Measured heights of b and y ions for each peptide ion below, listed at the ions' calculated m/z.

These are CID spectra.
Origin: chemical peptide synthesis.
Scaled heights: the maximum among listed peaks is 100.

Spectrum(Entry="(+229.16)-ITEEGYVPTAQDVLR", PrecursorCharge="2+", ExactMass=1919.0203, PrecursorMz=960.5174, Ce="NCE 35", MZ=[343.254,387.271,444.302,502.298,573.345,630.357,674.349,701.394,702.387,738.870,759.409,802.442,899.495,922.472,998.563,1021.540,1161.626,1218.648,1219.641,1290.678,1347.690,1418.736,1476.733,1533.763,1577.781,1632.832,1745.916], int=[16,20,9,3,26,3,7,6,33,2,22,4,100,65,25,99,10,51,23,3,22,3,10,17,32,3,6], label=["b1","y3","b2","y4","b3","y5","y12++","y6","b4","y13++","b5","y7","y8","b6","y9","b7","y10","y11","b9","b10","y12","b11","y13","b12","y14","b13","b14"])

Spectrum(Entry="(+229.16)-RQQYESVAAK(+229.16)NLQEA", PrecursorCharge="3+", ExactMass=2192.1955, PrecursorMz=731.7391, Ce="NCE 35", MZ=[257.669,321.698,386.271,403.230,467.751,511.267,514.330,560.801,574.283,586.845,596.320,630.361,631.838,642.388,694.883,805.452,810.467,867.489,924.031,931.541,934.494,988.060,1002.578,1021.526,1073.615,1120.595,1172.684,1191.632,1259.716,1262.669], int=[3,6,6,6,42,42,3,68,3,6,58,3,29,6,3,6,100,87,90,26,13,68,32,13,29,10,6,10,13,6], label=["b2++","b3++","b1","b4++","b5++","b6++","b2","b7++","y5","y9++","b8++","y10++","b9++","b3","y11++","b4","b10++","b11++","b12++","y6","b5","b13++","y7","b6","y8","b7","y9","b8","y10","b9"])

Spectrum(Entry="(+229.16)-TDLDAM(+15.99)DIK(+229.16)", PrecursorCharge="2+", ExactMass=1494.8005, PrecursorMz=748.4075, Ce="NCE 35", MZ=[331.218,376.276,446.245,489.360,559.329,604.387,674.356,822.459,892.428,937.486,1007.455,1050.570,1120.539,1165.597], int=[4,16,37,100,7,5,74,42,3,6,59,21,9,4], label=["b1","y1","b2","y2","b3","y3","b4","y5","b6","y6","b7","y7","b8","y8"])

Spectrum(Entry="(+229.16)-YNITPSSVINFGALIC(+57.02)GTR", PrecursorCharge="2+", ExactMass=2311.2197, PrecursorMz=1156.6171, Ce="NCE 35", MZ=[393.234,493.219,507.276,606.303,620.361,704.374,719.387,721.408,790.424,847.445,903.483,905.493,992.525,994.514,1091.593,1108.557,1204.677,1221.641,1318.720,1320.709,1407.741,1465.789,1494.773,1522.810,1591.826,1593.847,1692.874,1706.932,1805.958,1820.016,1920.001], int=[12,5,29,3,24,3,5,42,2,10,2,3,7,14,25,27,12,20,8,8,7,5,5,3,100,10,27,5,7,5,8], label=["b1","y4","b2","y5","b3","y13++","y6","b4","y7","y8","y17++","b6","b7","y9","b8","y10","b9","y11","b10","y12","y13","b11","y14","b12","y15","b13","y16","b14","y17","b15","y18"])

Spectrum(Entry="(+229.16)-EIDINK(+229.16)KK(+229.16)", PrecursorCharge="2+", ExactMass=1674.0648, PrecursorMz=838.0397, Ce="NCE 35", MZ=[359.213,376.276,472.297,488.339,504.371,544.881,586.358,587.324,602.395,650.405,658.937,700.408,814.451,861.629,975.672,1088.756,1171.709,1203.782,1299.804,1316.867], int=[5,75,18,12,8,12,65,100,30,18,8,55,20,2,27,52,12,50,15,5], label=["b1","y1","b2","y4++","y2","y5++","b6++","b3","y6++","b7++","y7++","b4","b5","y3","y4","y5","b6","y6","b7","y7"])

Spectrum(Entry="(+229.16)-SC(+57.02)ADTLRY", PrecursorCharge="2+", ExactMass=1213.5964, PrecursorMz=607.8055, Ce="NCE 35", MZ=[317.202,338.182,451.266,477.233,517.269,548.270,552.314,663.297,667.341,738.378,764.345,877.429,898.409], int=[3,2,29,3,29,4,86,100,2,2,41,11,4], label=["b1","y2","y3","b2","b7++","b3","y4","b4","y5","y6","b5","b6","y7"])

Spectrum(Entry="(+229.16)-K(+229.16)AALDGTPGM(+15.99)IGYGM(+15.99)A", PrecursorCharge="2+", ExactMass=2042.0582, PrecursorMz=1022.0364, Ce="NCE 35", MZ=[457.175,514.197,587.428,606.871,627.281,635.382,658.465,708.900,729.502,765.442,774.316,793.952,831.338,842.586,875.484,903.995,928.390,957.613,977.513,1086.459,1115.682,1201.486,1269.757,1416.792,1529.876,1586.898], int=[1,4,6,1,5,7,3,9,6,18,1,9,1,9,26,11,35,100,8,18,62,1,3,7,8,2], label=["y4","y5","b1","b8++","y6","b9++","b2","b10++","b3","b11++","y7","b12++","y8","b4","b13++","b14++","y9","b5","b15++","y11","b7","y12","b9","b10","b11","b12"])

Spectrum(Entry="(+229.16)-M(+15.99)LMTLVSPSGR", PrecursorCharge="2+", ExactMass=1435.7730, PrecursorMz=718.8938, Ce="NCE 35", MZ=[503.257,602.326,816.457,934.530,1021.562,1060.582], int=[50,50,100,100,50,50], label=["y5","y6","y8","b6","b7","y10"])

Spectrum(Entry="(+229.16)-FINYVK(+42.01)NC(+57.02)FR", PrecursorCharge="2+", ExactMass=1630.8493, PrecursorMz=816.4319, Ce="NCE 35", MZ=[322.187,377.239,433.221,482.218,490.323,518.805,596.261,604.366,628.316,655.842,766.366,767.429,865.435,866.497,1028.498,1036.603,1142.541,1150.646,1255.625,1310.677,1457.745], int=[4,77,1,9,46,4,26,49,1,18,46,85,42,98,41,54,100,22,75,10,13], label=["y2","b1","y6++","y3","b2","b6++","y4","b3","y9++","b8++","y5","b4","y6","b5","y7","b6","y8","b7","y9","b8","b9"])

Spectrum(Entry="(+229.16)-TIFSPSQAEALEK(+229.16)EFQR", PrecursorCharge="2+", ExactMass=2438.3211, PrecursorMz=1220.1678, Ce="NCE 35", MZ=[444.302,450.246,579.289,591.370,678.402,689.880,725.399,789.428,832.944,862.487,881.470,924.986,931.027,936.546,990.546,995.549,998.521,1055.062,1061.583,1065.589,1069.083,1133.112,1178.673,1190.625,1249.710,1261.663,1374.747,1378.753,1449.790,1503.789,1577.849,1664.880,1761.933,1848.965,1861.047,1990.090,1996.034], int=[20,7,4,35,36,2,2,3,3,4,22,18,4,41,18,7,13,22,11,16,6,24,20,44,43,12,12,16,21,24,8,14,100,50,8,11,43], label=["b2","y3","y4","b3","b4","y9++","y10++","y11++","y12++","b6","y13++","y14++","b13++","y5","b7","b14++","y15++","y16++","b8","y6","b15++","b16++","y7","b9","y8","b10","b11","y9","y10","b12","y11","y12","y13","y14","b13","b14","y15"])

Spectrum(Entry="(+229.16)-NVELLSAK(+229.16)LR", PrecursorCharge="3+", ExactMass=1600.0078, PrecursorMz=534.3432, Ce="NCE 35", MZ=[175.119,288.203,323.234,344.213,358.753,402.269,443.282,458.811,515.353,572.324,579.874,629.408,645.461,657.413,685.408,713.955,716.498,798.492,803.530,885.524,916.614,956.561,1029.698,1158.741], int=[17,4,2,18,8,15,24,10,100,90,21,47,5,68,66,80,9,16,17,4,8,2,3,3], label=["y1","y2","y3++","b1","y4++","y5++","b2","y6++","y7++","b3","y8++","y9++","y3","b8++","b4","b9++","y4","b5","y5","b6","y6","b7","y7","y8"])

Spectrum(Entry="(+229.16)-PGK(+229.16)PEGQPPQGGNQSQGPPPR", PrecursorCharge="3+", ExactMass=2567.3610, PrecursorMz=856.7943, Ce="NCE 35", MZ=[272.172,369.224,371.255,384.244,419.781,466.277,484.302,490.749,512.813,519.260,523.299,576.843,611.800,625.369,651.357,660.326,673.895,708.853,737.925,738.389,741.502,766.435,772.882,794.946,801.393,838.555,865.914,866.448,914.440,915.997,959.513,967.598,980.491,1023.542,1024.619,1037.512,1052.053,1093.069,1094.534,1100.579,1121.580,1149.106,1152.678,1197.632,1222.592,1249.730,1319.645,1416.698,1601.778,1827.873], int=[1,2,6,2,2,8,19,1,9,2,11,51,3,12,8,18,4,100,11,14,14,12,4,5,9,36,1,5,3,6,4,8,5,11,8,7,18,1,22,2,3,2,68,11,5,1,19,30,6,4], label=["y2","y3","b3++","b2","b4++","y4","b5++","y9++","b6++","y10++","y5","b7++","y12++","b8++","y6","y13++","b9++","y14++","b10++","y7","b3","b11++","y15++","b12++","y16++","b4","y17++","y8","y18++","b14++","b15++","b5","y9","b16++","b6","y10","b17++","y19++","y11","b18++","y20++","b19++","b7","b20++","y12","b8","y13","y14","y16","y18"])

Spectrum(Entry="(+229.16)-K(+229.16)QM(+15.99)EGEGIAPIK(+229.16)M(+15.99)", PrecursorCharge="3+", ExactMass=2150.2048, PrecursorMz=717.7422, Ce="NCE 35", MZ=[367.228,496.286,589.318,617.829,674.371,709.889,733.448,804.485], int=[20,20,60,40,100,20,80,40], label=["y4++","b4++","b6++","b7++","b8++","b9++","y4","y5"])

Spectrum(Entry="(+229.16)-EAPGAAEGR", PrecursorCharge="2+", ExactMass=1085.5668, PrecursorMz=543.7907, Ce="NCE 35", MZ=[175.119,232.140,329.169,359.213,361.183,364.688,430.250,432.220,503.257,527.303,560.279,584.324,655.361,657.331,726.398,728.369,855.441,912.462], int=[9,66,2,49,2,1,54,4,13,8,5,11,33,64,38,48,100,15], label=["y1","y2","y7++","b1","y3","y8++","b2","y4","y5","b3","y6","b4","b5","y7","b6","y8","b7","b8"])